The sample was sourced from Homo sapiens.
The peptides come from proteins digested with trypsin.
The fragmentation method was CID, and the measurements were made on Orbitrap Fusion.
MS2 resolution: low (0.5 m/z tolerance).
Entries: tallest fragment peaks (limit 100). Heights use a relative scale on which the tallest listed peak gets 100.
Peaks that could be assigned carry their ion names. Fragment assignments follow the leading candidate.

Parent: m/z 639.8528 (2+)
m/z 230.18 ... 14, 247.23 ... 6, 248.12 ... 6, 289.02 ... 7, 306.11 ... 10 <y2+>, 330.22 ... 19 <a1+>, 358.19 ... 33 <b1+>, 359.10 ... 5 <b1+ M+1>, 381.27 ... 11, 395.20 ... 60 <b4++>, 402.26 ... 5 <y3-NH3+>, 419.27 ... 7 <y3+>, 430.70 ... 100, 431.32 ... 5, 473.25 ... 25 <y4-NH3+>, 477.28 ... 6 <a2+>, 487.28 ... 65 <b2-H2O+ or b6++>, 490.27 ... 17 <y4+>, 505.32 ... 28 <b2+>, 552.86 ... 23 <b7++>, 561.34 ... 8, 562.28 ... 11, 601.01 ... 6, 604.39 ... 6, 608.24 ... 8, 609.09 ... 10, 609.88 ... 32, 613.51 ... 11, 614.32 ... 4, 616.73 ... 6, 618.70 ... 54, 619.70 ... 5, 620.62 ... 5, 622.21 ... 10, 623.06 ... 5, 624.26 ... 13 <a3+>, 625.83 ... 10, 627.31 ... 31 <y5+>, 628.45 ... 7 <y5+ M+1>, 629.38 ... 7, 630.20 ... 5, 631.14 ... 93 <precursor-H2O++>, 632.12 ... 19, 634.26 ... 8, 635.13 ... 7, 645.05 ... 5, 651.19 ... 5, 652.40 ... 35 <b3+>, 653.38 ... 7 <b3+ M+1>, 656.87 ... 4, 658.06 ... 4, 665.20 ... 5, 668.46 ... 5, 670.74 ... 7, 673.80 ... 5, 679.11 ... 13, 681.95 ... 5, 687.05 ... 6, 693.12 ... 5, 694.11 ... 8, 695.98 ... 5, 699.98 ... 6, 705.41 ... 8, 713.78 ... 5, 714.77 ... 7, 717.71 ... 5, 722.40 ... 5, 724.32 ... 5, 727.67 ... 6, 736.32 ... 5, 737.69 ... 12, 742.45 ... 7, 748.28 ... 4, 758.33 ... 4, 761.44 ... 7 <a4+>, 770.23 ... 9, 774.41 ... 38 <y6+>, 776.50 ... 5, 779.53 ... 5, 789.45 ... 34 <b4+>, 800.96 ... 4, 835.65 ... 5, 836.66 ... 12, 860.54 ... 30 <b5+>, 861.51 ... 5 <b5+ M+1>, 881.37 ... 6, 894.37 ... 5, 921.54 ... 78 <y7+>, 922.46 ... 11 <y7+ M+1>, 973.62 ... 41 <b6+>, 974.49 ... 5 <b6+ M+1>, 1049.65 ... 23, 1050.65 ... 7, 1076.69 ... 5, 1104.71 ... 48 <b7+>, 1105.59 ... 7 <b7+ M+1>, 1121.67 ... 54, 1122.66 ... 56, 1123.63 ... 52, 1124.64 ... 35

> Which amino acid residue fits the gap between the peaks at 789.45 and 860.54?
Gap 71.09: alanine (A), residue mass 71.04.

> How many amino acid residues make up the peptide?
The peptide has 8 residues.

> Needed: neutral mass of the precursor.
1277.691 Da, where the mass equals 2 times (m/z − 1.00728).

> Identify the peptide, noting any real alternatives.
[TMT6plex]-QFFHAIMR
Est. probability: 99%
Competing matches: none found

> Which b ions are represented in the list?
b1, b2, b3, b4, b5, b6 and b7.

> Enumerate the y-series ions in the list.
y2, y3, y4, y5, y6 and y7.

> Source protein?
ATP-dependent translocase ABCB1 (ABCB1, P08183), residues 150 to 157.